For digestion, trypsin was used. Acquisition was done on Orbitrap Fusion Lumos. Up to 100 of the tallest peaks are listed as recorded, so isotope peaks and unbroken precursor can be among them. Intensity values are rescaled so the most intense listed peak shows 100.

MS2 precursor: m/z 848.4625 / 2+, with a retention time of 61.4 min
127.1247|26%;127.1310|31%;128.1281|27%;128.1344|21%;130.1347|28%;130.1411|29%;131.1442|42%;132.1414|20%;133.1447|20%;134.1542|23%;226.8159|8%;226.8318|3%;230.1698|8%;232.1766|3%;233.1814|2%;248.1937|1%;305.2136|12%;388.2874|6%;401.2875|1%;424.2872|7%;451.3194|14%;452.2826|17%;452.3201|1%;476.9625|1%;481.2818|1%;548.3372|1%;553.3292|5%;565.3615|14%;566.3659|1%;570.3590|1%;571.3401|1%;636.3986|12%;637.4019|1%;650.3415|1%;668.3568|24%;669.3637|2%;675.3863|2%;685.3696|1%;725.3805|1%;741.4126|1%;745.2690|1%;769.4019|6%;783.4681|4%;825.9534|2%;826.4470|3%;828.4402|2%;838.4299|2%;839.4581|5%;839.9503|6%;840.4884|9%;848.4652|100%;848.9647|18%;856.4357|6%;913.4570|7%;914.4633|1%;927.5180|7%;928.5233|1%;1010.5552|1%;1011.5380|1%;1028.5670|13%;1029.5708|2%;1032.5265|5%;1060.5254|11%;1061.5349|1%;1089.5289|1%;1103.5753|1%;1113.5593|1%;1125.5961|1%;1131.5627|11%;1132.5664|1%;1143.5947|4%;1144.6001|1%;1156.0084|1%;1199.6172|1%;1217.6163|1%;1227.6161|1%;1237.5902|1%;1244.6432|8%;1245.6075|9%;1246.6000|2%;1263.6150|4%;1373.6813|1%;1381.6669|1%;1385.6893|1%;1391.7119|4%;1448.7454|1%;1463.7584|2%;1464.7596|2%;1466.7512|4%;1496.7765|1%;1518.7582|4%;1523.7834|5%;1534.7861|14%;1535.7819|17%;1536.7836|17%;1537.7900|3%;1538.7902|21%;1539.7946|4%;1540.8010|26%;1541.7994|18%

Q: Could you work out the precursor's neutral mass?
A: M = (m/z − 1.00728) × 2 = 1694.910 Da.

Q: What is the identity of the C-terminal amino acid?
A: Lysine, K.

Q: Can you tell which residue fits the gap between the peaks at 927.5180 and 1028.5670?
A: gap=101.0490; residue=threonine (T); residue mass=101.0477

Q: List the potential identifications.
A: [TMTpro]-FTN[Deamidated]TSGFANK[TMTpro]
Posterior probability: 0.99

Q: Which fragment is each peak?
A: 451.32 is y1 +K[TMTpro]; 565.36 is y2 +N; 636.40 is y3 +A; 783.47 is y4 +F; 840.49 is y5 +G; 927.52 is y6 +S; 1028.57 is y7 +T; 1143.59 is y8 +N[Deamidated]; 1244.64 is y9 +T; 452.28 is b1 +[TMTpro]-F; 553.33 is b2 +T; 668.36 is b3 +N[Deamidated]; 769.40 is b4 +T; 856.44 is b5 +S; 913.46 is b6 +G; 1060.53 is b7 +F; 1131.56 is b8 +A; 1245.61 is b9 +N; 548.34 is y2-NH3; 1010.56 is y7-H2O; 1011.54 is y7-NH3; 650.34 is b3-H2O; 838.43 is b5-H2O; 1113.56 is b8-H2O; 424.29 is a1; 741.41 is a4; 828.44 is a5; 1032.53 is a7; 1217.62 is a9; 839.46 is precursor-H2O++; 848.47 is precursor++; 305.21 is whole tag; 127.12 is reporter ion; 127.13 is reporter ion; 128.13 is reporter ion; 128.13 is reporter ion; 130.13 is reporter ion; 130.14 is reporter ion; 131.14 is reporter ion; 132.14 is reporter ion; 133.14 is reporter ion; 134.15 is reporter ion; 452.32 is y1 isotope; 566.37 is y2 isotope; 637.40 is y3 isotope; 669.36 is b3 isotope; 848.96 is precursor++ isotope; 914.46 is b6 isotope; 928.52 is y6 isotope; 1029.57 is y7 isotope; 1061.53 is b7 isotope; 1132.57 is b8 isotope; 1144.60 is y8 isotope; 1246.60 is b9 isotope

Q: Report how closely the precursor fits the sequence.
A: Calculated m/z 848.4635 implies an error of -1.2 ppm.

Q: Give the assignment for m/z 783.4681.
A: m/z 783.4681 is labelled y4, which refers to the last 4 residues (FANK), charge 1+.

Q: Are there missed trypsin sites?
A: None.